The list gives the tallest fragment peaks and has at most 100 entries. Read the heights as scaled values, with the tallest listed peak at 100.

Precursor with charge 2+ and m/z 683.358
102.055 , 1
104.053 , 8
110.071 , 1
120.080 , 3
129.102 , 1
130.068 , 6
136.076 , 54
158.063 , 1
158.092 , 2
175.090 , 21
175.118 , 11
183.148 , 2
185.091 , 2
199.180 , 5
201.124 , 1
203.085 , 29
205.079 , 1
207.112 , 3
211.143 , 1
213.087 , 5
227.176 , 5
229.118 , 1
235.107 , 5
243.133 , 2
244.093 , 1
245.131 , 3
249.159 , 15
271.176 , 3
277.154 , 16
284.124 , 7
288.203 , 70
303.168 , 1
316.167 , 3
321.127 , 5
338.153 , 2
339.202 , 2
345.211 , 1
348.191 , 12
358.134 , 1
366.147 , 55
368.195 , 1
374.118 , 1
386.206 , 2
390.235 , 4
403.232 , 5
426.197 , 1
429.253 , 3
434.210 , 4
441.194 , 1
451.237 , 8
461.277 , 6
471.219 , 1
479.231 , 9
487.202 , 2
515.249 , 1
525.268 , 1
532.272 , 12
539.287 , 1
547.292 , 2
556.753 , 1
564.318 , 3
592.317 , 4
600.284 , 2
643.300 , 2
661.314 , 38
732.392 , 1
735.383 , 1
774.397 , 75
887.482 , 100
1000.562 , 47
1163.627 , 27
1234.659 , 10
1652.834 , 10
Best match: MAYLLIEEDIR, probability 99%
PTMs: none
Formula: C61H100N14O19S
Calculated mass: 1364.7010 Da
Cleavages seen: 10 of 10
Observed mass: 1364.701 Da
Order taken from the database: none
Peak labels: 102.055 -> imm(E) | 104.053 -> imm(M) | 136.076 -> imm(Y) | 158.092 -> y1-NH3+ | 175.090 -> a2+ | 175.118 -> y1+ | 199.180 -> internal LL-CO | 201.124 -> internal DI-CO | 203.085 -> b2+ | 207.112 -> internal AY-CO | 227.176 -> internal LL | 229.118 -> internal DI | 235.107 -> internal AY | 243.133 -> internal IE | 249.159 -> internal YL-CO | 271.176 -> y2-NH3+ | 277.154 -> internal YL | 288.203 -> y2+ | 338.153 -> a3+ | 348.191 -> internal AYL | 366.147 -> b3+ | 374.118 -> internal EED | 386.206 -> y3-NH3+ | 390.235 -> internal YLL | 403.232 -> y3+ | 451.237 -> a4+ | 461.277 -> internal AYLL | 479.231 -> b4+ | 487.202 -> internal IEED | 515.249 -> y4-NH3+ | 532.272 -> y4+ | 564.318 -> a5+ | 592.317 -> b5+ | 643.300 -> y5-H2O+ | 661.314 -> y5+ | 774.397 -> y6+ | 887.482 -> y7+ | 1000.562 -> y8+ | 1163.627 -> y9+ | 1234.659 -> y10+

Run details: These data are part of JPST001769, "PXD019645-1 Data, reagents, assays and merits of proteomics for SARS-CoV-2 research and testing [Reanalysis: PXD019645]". The sample was digested using trypsin. Note that the instrument was Orbitrap Fusion Lumos.